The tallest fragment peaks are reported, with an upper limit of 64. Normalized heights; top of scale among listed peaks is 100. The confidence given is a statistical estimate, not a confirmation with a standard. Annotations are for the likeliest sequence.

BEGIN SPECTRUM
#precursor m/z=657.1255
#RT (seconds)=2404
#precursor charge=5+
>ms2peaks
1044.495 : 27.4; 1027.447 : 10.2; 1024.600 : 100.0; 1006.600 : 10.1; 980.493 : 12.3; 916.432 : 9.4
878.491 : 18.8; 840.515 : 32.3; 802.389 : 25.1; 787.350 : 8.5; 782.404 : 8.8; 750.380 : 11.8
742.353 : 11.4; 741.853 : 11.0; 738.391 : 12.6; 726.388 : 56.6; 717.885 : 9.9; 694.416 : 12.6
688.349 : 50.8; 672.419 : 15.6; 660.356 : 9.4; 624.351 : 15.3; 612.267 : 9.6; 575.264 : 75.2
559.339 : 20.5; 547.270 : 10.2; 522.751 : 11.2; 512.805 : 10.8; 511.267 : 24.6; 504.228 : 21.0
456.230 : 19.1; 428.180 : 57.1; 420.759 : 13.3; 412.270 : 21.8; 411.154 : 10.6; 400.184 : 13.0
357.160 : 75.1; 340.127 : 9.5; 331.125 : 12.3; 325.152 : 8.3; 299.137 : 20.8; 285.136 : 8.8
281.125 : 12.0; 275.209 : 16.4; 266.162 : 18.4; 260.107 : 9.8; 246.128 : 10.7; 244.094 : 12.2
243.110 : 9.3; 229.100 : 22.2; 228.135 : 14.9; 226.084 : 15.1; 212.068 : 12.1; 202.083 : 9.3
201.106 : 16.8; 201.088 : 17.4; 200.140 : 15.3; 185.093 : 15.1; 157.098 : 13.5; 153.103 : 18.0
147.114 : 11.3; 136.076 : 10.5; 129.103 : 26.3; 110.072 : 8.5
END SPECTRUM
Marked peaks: 147.114 [y(1) +K], 275.209 [y(2) +K], 412.270 [y(3) +H], 559.339 [y(4) +F], 672.419 [y(5) +L], 840.515 [y(7) +PA], 420.759 [y(7)++], 1024.600 [y(9) +PS], 512.805 [y(9)++], 726.388 [y(13)++], 504.228 [b(4)], 575.264 [b(5) +A], 688.349 [b(6) +L], 802.389 [b(7) +N], 916.432 [b(8) +N], 1044.495 [b(9) +Q], 522.751 [b(9)++], 129.103 [y(1)-H2O], 1006.600 [y(9)-H2O], 717.885 [y(13)-NH3++], 782.404 [y(14)-NH3++], 511.267 [b(5)-CH4SO], 624.351 [b(6)-CH4SO], 738.391 [b(7)-CH4SO], 980.493 [b(9)-CH4SO], 741.853 [b(13)-NH3++], 547.270 [a(5)], 660.356 [a(6)], 157.098 [int PS-CO], 185.093 [int PS], 200.140 [int LN-CO], 201.088 [int EA], 201.106 [int PM-CO], 202.083 [int SN], 226.084 [int NE-H2O], 228.135 [int LN], 229.100 [int PM], 243.110 [int NQ], 244.094 [int NE], 260.107 [int MQ], 266.162 [int HK], 281.125 [int PSN-H2O], 285.136 [int FH], 299.137 [int PSN], 331.125 [int SNE], 357.160 [int QPM], 428.180 [int EPSN], 456.230 [int PMQV], 612.267 [int PSNEPS], 110.072 [imm(H)], 742.353 [b(13)-NH3++ 13C]
Peptide candidates:
* M[+15.9949]REAALNNQPMQVMAEPSNEPSPALFHKK - high
Molecular formula: C140H225N41O44S3
Protein: Histone-lysine N-methyltransferase SMYD1 (SMYD1, Q8NB12)
Location: 461-489

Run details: Sample organism: Homo sapiens. The peptides come from proteins digested with trypsin. Fragmentation mode: HCD.